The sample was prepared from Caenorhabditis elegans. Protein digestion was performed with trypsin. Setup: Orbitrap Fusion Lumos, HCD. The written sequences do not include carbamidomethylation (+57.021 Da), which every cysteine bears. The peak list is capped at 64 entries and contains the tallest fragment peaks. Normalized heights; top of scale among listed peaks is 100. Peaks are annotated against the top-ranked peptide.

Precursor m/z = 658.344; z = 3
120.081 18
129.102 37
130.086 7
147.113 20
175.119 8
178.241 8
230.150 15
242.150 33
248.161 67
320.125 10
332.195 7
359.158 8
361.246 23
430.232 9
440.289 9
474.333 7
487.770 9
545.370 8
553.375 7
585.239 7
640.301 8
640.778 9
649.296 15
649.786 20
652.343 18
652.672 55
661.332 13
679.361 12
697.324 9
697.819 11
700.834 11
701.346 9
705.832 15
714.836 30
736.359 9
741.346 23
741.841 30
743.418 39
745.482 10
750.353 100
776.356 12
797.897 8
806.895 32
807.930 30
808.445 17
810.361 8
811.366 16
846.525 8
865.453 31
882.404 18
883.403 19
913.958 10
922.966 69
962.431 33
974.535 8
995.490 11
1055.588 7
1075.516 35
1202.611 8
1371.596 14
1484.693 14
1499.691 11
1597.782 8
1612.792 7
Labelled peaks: 750.353: b14 2+, 922.966: y17 2+, 248.161: y2, 652.672: p-NH3 3+, 743.418: y14 2+, 129.102: y1-H2O, 806.895: b15 2+, 865.453: y16 2+, 807.930: y15 2+, 741.841: b14-NH3 2+, 714.836: b13 2+, 361.246: y3, 741.346: b14-H2O 2+, 649.786: b12-NH3 2+, 147.113: y1, 652.343: p-H2O 3+, 230.150: y2-H2O, 705.832: b13-H2O 2+, 649.296: b12-H2O 2+, 1499.691: b14, 913.958: b17 2+, 745.482: y7, 797.897: b15-H2O 2+, 846.525: y8, 640.301: int PERDAA, 359.158: b3, 545.370: y5, 474.333: y4, 130.086: y1-NH3, 1612.792: b15
Top candidate: KDDEPERDAATSLAIITK 99%
Chemical formula: C83H141N23O32
Cleavages seen: 11 of 17
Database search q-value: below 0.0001
Taxon: Caenorhabditis elegans
Precursor neutral mass: 1972.010 Da
Order taken from the database: P5-A10, S12-L13